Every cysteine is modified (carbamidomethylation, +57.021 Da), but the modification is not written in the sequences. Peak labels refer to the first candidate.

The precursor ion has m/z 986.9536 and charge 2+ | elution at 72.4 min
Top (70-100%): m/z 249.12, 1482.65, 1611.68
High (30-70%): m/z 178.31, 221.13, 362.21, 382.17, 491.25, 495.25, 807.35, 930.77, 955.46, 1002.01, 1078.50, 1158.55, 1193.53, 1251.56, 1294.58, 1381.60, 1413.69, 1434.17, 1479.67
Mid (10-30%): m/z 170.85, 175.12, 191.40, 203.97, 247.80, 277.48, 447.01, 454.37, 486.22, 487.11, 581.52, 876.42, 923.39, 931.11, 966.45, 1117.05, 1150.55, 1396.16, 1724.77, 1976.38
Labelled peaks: 807.35 -> y6 | 1078.50 -> y9 | 1193.53 -> y10 | 1294.58 -> y11 | 1381.60 -> y12 | 1482.65 -> y13 | 1611.68 -> y14 | 1724.77 -> y15 | 249.12 -> b2 | 362.21 -> b3 | 491.25 -> b4 | 221.13 -> a2
Peptide candidates:
1) TFLETSTDTAVTN(deam)EWEK (very likely)
Mods: deamidation on N13; Elemental formula: C86H129N19O34; Theoretical neutral mass: 1971.8949 Da; Precursor mass error: -1.2 ppm; Matched intensity: 43%; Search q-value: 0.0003; Order not shown by the fragments: T1-F2, T9-V11, T12-K17

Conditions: Material from Homo sapiens was analysed. Protein digestion was performed with trypsin. Mass spectrometer Orbitrap Fusion Lumos, fragmentation HCD.